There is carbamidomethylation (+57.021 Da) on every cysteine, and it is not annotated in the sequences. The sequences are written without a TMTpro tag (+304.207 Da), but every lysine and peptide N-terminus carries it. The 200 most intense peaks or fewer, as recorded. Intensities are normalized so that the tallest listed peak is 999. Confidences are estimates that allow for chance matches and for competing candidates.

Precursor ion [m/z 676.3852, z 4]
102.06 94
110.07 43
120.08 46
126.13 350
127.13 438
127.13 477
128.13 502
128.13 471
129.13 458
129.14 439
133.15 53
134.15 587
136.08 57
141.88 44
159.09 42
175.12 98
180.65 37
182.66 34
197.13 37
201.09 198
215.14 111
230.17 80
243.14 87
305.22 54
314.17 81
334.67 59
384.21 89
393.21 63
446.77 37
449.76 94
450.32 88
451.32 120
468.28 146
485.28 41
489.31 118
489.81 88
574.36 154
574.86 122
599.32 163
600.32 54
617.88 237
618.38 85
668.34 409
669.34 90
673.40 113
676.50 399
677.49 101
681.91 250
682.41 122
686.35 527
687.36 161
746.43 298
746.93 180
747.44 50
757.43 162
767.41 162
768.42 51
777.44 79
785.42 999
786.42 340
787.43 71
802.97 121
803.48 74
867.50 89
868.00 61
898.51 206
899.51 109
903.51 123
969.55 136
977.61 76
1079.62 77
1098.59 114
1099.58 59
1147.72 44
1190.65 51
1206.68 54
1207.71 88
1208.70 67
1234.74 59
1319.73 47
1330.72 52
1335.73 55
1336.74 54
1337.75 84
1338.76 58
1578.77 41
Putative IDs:
1. YMSVIAELEQSGLGAELKR 99%
Modifications: only the fixed ones
Calculated mass: 2701.4970 Da
Error: +5.4 ppm
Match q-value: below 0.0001
Protein match: ATP synthase mitochondrial F1 complex assembly factor 1 (Atpaf1, Q811I0)
Location: 299-317
Protein's organism: Mus musculus
Precursor neutral mass: 2701.512 Da
Stretches of unproven order: G12-L13, G14-K18
Labelled peaks: 102.06 (E immonium), 126.13 (tag reporter), 127.13 (tag reporter), 127.13 (tag reporter), 128.13 (tag reporter), 128.13 (tag reporter), 129.13 (tag reporter), 129.14 (tag reporter), 133.15 (tag reporter), 134.15 (tag reporter), 136.08 (Y immonium), 175.12 (y1), 201.09 (int AE), 215.14 (int EL-28), 243.14 (int EL), 305.22 (whole tag), 314.17 (int IAE), 468.28 (b1), 489.31 (y6^2), 489.81 (y6^2+i), 574.36 (y8^2), 574.86 (y8^2+i), 599.32 (b2), 600.32 (b2+i), 617.88 (y9^2), 618.38 (y9^2+i), 668.34 (b3-18), 669.34 (b3-18+i), 673.40 (y10-17^2), 681.91 (y10^2), 682.41 (y10^2+i), 686.35 (b3), 687.36 (b3+i), 746.43 (y11^2), 746.93 (y11^2+i), 747.44 (y11^2+2i), 757.43 (a4), 767.41 (b4-18), 768.42 (b4-18+i), 785.42 (b4), 786.42 (b4+i), 787.43 (b4+2i), 802.97 (y12^2), 803.48 (y12^2+i), 867.50 (y13^2), 868.00 (y13^2+i), 898.51 (b5), 899.51 (b5+i), 969.55 (b6), 977.61 (y6), 1098.59 (b7), 1099.58 (b7+i), 1147.72 (y8), 1234.74 (y9)

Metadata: The sample was obtained from Mus musculus. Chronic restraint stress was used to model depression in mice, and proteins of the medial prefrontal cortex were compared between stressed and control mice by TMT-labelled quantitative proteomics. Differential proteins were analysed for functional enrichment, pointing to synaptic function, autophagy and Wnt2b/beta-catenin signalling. Experimental condition: material: medial prefrontal cortex. The peptides come from proteins digested with trypsin. Instrument for these spectra: Orbitrap Fusion Lumos.